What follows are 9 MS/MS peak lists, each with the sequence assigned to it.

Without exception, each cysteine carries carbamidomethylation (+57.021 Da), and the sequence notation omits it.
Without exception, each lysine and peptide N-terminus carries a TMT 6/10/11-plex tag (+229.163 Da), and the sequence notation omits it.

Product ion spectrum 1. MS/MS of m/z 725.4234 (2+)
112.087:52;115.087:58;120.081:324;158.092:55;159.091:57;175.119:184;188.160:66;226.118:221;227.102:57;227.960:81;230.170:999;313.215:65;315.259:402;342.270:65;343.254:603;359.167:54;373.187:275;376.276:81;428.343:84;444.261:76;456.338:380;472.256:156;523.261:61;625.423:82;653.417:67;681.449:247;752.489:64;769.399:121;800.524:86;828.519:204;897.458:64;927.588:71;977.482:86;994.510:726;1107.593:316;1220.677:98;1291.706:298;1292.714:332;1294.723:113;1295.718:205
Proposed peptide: ILPQFVFNSR (prob. 99%)
Calculated monoisotopic mass: 1448.8343 Da | Explained intensity: 76% | Order not fixed by the main ion series: F7-S9
Fragment assignments:
- R-NH3 immonium, 112.087
- F immonium, 120.081
- y1-NH3, 158.092
- y1, 175.119
- int. PQ, 226.118
- intact tag, 230.170
- a1, 315.259
- b1, 343.254
- y3-NH3, 359.167
- int. PQF, 373.187
- a2, 428.343
- b2, 456.338
- int. PQFV, 472.256
- y4, 523.261
- b4, 681.449
- y6, 769.399
- a5, 800.524
- b5, 828.519
- y7, 897.458
- b6, 927.588
- y8-NH3, 977.482
- y8, 994.510
- y9, 1107.593

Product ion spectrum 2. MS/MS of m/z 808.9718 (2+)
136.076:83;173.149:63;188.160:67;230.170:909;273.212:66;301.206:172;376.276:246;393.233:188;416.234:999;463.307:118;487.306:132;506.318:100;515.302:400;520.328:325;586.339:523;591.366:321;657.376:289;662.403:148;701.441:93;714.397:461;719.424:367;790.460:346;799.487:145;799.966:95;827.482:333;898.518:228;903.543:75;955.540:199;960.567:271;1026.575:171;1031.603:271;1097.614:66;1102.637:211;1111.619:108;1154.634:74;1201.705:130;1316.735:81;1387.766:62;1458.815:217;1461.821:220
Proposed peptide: ADVAAGLAGAAGSK (prob. 99%)
Calculated monoisotopic mass: 1615.9299 Da | Explained intensity: 87% | Protein's organism: Drosophila melanogaster | Order not fixed by the main ion series: none
Fragment assignments:
- intact tag, 230.170
- a1, 273.212
- b1, 301.206
- y1, 376.276
- b2, 416.234
- y2, 463.307
- a3, 487.306
- b3, 515.302
- y3, 520.328
- b4, 586.339
- y4, 591.366
- b5, 657.376
- y5, 662.403
- b6, 714.397
- y6, 719.424
- y7, 790.460
- a7, 799.487
- parent-H2O++, 799.966
- b7, 827.482
- b8, 898.518
- y8, 903.543
- b9, 955.540
- y9, 960.567
- b10, 1026.575
- y10, 1031.603
- b11, 1097.614
- y11, 1102.637
- b12, 1154.634
- y12, 1201.705
- y13, 1316.735

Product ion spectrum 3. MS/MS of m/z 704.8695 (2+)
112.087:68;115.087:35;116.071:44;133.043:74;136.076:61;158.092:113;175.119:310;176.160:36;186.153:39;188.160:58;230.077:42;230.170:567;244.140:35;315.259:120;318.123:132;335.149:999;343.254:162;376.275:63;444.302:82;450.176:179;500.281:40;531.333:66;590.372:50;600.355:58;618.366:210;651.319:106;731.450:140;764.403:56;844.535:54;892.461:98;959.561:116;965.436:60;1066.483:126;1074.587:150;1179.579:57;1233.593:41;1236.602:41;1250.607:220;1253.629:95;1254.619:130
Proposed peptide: LTSSILDDCR (prob. 99%)
Calculated monoisotopic mass: 1407.7231 Da | Explained intensity: 75% | Protein's organism: Drosophila melanogaster | Order not fixed by the main ion series: none
Fragment assignments:
- R-NH3 immonium, 112.087
- C(cam) immonium, 133.043
- y1-NH3, 158.092
- y1, 175.119
- intact tag, 230.170
- a1, 315.259
- y2-NH3, 318.123
- y2, 335.149
- b1, 343.254
- b2, 444.302
- y3, 450.176
- b3, 531.333
- a4, 590.372
- b4-H2O, 600.355
- b4, 618.366
- b5, 731.450
- b6, 844.535
- b7, 959.561
- y8, 965.436
- y9, 1066.483
- b8, 1074.587

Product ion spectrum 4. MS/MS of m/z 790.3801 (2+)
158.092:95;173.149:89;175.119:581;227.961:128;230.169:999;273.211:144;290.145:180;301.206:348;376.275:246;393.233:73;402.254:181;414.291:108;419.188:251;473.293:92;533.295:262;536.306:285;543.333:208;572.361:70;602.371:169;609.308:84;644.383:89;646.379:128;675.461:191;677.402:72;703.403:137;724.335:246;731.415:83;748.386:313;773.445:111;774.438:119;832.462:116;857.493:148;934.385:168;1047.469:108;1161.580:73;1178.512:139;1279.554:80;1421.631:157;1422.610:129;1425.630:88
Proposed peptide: ATMLGAQGSDEDR (prob. 99%)
Calculated monoisotopic mass: 1578.7511 Da | Explained intensity: 55% | Protein's organism: Drosophila melanogaster | Order not fixed by the main ion series: Q7-D10
Fragment assignments:
- y1-NH3, 158.092
- y1, 175.119
- intact tag, 230.169
- a1, 273.211
- y2, 290.145
- b1, 301.206
- b2, 402.254
- y3, 419.188
- b3, 533.295
- b4, 646.379
- b5, 703.403
- b6, 774.438
- y9, 934.385
- y10, 1047.469
- b10, 1161.580
- y11, 1178.512
- y12, 1279.554

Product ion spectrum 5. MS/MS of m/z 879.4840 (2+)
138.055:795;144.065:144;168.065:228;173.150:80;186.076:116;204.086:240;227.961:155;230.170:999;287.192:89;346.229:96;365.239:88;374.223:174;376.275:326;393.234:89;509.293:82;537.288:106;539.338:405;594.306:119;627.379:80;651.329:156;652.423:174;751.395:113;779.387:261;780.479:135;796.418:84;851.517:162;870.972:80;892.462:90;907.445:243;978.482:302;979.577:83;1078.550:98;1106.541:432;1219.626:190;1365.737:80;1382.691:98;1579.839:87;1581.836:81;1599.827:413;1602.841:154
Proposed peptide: YPLDENVAHNK (prob. 90%)
Calculated monoisotopic mass: 1756.9514 Da | Explained intensity: 23% | Order not fixed by the main ion series: P2-A8, H9-N10
Fragment assignments:
- intact tag, 230.170
- a1, 365.239
- y1, 376.275
- b1, 393.234
- y3, 627.379
- parent-NH3++, 870.972
- y10, 1365.737
- b10, 1382.691

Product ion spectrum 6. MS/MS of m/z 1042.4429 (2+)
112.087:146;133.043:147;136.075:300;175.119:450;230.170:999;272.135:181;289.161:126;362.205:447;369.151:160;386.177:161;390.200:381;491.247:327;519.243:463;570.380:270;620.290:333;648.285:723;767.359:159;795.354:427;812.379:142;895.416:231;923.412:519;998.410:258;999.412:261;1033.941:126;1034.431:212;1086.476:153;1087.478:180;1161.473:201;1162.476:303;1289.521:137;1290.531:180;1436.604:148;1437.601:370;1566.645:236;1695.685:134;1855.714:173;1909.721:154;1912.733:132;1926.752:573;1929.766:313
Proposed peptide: CEEFQYGGCYGTNNR (prob. 99%)
Calculated monoisotopic mass: 2082.8727 Da | Explained intensity: 71% | Protein's organism: Drosophila melanogaster | Order not fixed by the main ion series: G7-N13
Fragment assignments:
- R-NH3 immonium, 112.087
- C(cam) immonium, 133.043
- Y immonium, 136.075
- y1, 175.119
- intact tag, 230.170
- y2-NH3, 272.135
- y2, 289.161
- a1, 362.205
- y3-NH3, 386.177
- b1, 390.200
- a2, 491.247
- b2, 519.243
- a3, 620.290
- b3, 648.285
- a4, 767.359
- b4, 795.354
- a5, 895.416
- b5, 923.412
- y9, 998.410
- y9 M+1, 999.412
- b6, 1086.476
- b6 M+1, 1087.478
- y10, 1161.473
- y11, 1289.521
- y11 M+1, 1290.531
- y12, 1436.604

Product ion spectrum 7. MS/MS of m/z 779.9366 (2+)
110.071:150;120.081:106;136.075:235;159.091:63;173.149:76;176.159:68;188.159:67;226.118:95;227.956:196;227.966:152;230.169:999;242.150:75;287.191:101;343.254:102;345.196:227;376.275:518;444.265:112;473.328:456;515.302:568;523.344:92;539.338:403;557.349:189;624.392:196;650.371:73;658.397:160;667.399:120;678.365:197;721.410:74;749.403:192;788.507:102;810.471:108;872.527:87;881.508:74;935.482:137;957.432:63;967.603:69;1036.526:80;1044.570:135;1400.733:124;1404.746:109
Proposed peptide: GLDYAWTFK (prob. 99%)
Calculated monoisotopic mass: 1557.8597 Da | Explained intensity: 55% | Protein's organism: Drosophila melanogaster | Order not fixed by the main ion series: L2-D3
Fragment assignments:
- F immonium, 120.081
- Y immonium, 136.075
- W immonium, 159.091
- intact tag, 230.169
- b1, 287.191
- y1, 376.275
- b3, 515.302
- y2, 523.344
- y3, 624.392
- a4, 650.371
- b4, 678.365
- a5, 721.410
- b5, 749.403
- y4, 810.471
- y5, 881.508
- b6, 935.482
- b7, 1036.526
- y6, 1044.570

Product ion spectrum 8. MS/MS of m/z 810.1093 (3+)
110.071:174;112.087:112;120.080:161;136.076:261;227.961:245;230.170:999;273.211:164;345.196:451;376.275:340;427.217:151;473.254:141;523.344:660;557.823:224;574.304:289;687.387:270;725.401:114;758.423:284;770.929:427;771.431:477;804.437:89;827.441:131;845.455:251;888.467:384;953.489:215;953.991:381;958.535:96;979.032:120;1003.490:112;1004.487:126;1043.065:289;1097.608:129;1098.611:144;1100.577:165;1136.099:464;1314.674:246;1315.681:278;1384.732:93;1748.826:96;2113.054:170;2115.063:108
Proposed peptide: DQTLASLRPTLDYSDFK (prob. 99%)
Calculated monoisotopic mass: 2427.3051 Da | Explained intensity: 79% | Protein's organism: Drosophila melanogaster | Order not fixed by the main ion series: P9-L11, S14-D15
Fragment assignments:
- R-NH3 immonium, 112.087
- F immonium, 120.080
- Y immonium, 136.076
- intact tag, 230.170
- b1, 345.196
- y1, 376.275
- int. PTLD, 427.217
- b2, 473.254
- y2, 523.344
- b8++, 557.823
- b3, 574.304
- b4, 687.387
- y4, 725.401
- b5, 758.423
- b12++, 770.929
- b12++ M+1, 771.431
- parent-NH3+++, 804.437
- b6-H2O, 827.441
- b6, 845.455
- y5, 888.467
- b15++, 953.489
- b15++ M+1, 953.991
- b7, 958.535
- y6, 1003.490
- y6 M+1, 1004.487
- b8-NH3, 1097.608
- b8-NH3 M+1, 1098.611
- y9, 1314.674
- y9 M+1, 1315.681

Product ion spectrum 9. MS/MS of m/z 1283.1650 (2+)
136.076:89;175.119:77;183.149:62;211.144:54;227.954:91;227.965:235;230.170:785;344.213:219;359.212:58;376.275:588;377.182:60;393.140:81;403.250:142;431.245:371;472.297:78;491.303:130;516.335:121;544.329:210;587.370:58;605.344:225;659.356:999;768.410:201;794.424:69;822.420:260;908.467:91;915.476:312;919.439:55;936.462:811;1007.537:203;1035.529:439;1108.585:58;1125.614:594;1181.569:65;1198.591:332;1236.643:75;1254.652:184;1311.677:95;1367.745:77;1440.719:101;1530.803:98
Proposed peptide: NSIDYNVYIEPIFYNDK (prob. 99%)
Calculated monoisotopic mass: 2564.3205 Da | Explained intensity: 93% | Protein's organism: Drosophila melanogaster | Order not fixed by the main ion series: P11-I12
Fragment assignments:
- Y immonium, 136.076
- int. PI-CO, 183.149
- int. PI, 211.144
- intact tag, 230.170
- b1, 344.213
- y1, 376.275
- int. YNV, 377.182
- int. DYN, 393.140
- a2, 403.250
- b2, 431.245
- y2, 491.303
- a3, 516.335
- b3, 544.329
- y3, 605.344
- b4, 659.356
- y4, 768.410
- a5, 794.424
- b5, 822.420
- a6, 908.467
- y5, 915.476
- b6-NH3, 919.439
- b6, 936.462
- a7, 1007.537
- b7, 1035.529
- y7-NH3, 1108.585
- y7, 1125.614
- b8-NH3, 1181.569
- b8, 1198.591
- y8-H2O, 1236.643
- y8, 1254.652
- b9, 1311.677
- y9, 1367.745
- b10, 1440.719
- y10, 1530.803

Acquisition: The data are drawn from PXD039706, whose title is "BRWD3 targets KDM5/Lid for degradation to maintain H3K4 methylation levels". This one is from Drosophila melanogaster. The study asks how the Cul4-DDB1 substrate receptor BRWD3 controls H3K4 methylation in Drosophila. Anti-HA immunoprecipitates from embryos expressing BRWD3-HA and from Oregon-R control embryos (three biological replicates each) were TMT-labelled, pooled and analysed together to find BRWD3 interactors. Recorded for this sample: material: embryos; time: 18-24 h after egg laying; extract: anti-HA immunoprecipitation; mixed conditions: BRWD3-HA IP and Oregon-R control IP, 3 replicates each. Digest: trypsin. Instrument: Orbitrap Fusion (fragmentation by HCD).